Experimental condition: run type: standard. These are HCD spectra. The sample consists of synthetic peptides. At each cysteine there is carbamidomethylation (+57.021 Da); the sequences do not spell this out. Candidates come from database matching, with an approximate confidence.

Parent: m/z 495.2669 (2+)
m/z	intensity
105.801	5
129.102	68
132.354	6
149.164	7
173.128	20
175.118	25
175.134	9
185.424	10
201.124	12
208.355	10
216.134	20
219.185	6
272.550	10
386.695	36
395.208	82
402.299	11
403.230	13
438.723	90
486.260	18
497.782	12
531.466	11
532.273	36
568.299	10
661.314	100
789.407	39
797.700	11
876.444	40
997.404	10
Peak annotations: 173.128 (a2), 175.118 (y1), 201.124 (b2), 216.134 (internal SK), 386.695 (y6-NH3++), 395.208 (y6++), 403.230 (y3), 438.723 (y7++), 486.260 (prec-H2O++), 532.273 (y4), 661.314 (y5), 789.407 (y6), 876.444 (y7)
Likeliest peptide: LSKEEVER (0.99)
PTMs: none | Elemental formula: C41H72N12O16 | Theoretical neutral mass: 988.5189 Da | Error: +0.3 ppm | Measured neutral mass: 988.519 Da